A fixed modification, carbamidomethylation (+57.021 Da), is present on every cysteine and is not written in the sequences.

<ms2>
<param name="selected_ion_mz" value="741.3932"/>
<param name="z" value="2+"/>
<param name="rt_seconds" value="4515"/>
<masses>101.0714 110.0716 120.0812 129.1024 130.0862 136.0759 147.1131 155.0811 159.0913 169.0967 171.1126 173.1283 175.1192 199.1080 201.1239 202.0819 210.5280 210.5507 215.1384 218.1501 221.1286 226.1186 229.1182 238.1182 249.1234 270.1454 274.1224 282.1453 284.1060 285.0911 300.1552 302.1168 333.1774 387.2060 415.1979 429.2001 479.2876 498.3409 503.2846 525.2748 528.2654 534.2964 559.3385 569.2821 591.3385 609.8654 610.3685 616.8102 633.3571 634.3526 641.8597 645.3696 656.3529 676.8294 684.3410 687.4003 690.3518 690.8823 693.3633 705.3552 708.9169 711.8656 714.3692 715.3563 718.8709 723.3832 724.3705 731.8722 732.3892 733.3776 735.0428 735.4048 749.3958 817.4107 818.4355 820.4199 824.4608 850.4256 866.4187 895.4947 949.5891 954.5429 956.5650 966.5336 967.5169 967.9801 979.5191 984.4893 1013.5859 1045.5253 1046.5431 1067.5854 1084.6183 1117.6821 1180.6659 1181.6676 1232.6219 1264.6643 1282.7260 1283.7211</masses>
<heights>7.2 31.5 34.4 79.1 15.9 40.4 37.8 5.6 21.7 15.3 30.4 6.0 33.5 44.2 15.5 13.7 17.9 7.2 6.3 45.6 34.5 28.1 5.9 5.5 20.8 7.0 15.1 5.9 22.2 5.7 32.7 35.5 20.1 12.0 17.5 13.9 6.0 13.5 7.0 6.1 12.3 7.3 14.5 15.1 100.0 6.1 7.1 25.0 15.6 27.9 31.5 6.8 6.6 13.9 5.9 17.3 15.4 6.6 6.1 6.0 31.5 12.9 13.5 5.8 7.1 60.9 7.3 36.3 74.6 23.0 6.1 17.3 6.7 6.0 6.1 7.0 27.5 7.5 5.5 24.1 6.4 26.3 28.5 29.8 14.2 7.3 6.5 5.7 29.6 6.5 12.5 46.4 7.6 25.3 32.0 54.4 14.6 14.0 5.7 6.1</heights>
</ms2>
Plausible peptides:
  (ac)-QMLTAAHALAVDAK | 99%
Modifications: acetylation on the N-terminus
Formula: C64H108N18O20S
Calculated monoisotopic mass: 1480.7708 Da
Bond coverage: 12 of 13
Species: Homo sapiens
Measured neutral mass: 1480.772 Da
Order taken from the database: A10-V11
Explained peaks: {"immonium Q": 101.07, "immonium H": 110.07, "y1-H2O": 129.10, "y1-NH3": 130.09, "y1": 147.11, "y2-NH3": 201.12, "y2": 218.15, "a2": 274.12, "b2-H2O": 284.11, "b2-NH3": 285.09, "b2": 302.12, "y3": 333.18, "a3": 387.21, "b3": 415.20, "y5": 503.28, "y11 2+": 534.30, "b5-H2O": 569.28, "y13 2+": 656.35, "y7": 687.40, "prec-H2O 2+": 732.39, "y8": 824.46, "b8": 866.42, "y9": 895.49, "y10": 966.53, "y11": 1067.59, "y12": 1180.67}

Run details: Sample origin: Homo sapiens. Conditions of this sample: material: cultured breast cancer cells. For digestion, trypsin was used. The technique used to fragment the peptides was HCD.